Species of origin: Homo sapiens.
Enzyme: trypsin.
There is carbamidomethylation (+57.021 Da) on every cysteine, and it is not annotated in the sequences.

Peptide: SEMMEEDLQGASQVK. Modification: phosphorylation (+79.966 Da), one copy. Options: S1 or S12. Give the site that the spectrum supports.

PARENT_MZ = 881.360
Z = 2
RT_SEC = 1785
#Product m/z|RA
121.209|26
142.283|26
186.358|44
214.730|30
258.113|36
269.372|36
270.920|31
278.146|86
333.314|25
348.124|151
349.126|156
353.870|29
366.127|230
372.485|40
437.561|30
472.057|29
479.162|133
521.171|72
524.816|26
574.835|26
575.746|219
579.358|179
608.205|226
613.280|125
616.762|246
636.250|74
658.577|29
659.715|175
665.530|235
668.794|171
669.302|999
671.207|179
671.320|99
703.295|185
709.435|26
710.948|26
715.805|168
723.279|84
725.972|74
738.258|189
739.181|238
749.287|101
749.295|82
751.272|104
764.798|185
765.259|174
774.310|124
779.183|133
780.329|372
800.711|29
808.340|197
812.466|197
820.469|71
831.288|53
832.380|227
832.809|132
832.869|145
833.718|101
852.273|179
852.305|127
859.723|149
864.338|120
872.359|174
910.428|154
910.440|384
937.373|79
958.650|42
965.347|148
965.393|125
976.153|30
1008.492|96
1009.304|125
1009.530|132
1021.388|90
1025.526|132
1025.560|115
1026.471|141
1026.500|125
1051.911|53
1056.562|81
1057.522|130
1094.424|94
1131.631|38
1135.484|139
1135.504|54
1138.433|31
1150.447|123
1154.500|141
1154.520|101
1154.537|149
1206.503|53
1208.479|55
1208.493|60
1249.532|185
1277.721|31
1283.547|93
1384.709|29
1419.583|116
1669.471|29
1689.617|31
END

Fits S12, not S1: b5 at 608.205, y6 at 669.302 and y8 at 910.440. Site: S12. Peptide: SEMMEEDLQGAS[Phospho]QVK.

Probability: 99%
Matched peaks:
y6: 669.302
y8: 910.440
y7-NH3: 780.329
p-H3PO4^2: 832.380
b5: 608.205
y8-H3PO4: 812.466
y13-NH3^2: 764.798
b7: 852.273
p-H2O^2: 872.359
b3: 348.124
b8: 965.347
y10: 1154.500
b4: 479.162
b10: 1150.447
y11: 1283.547
internal-EMME: 521.171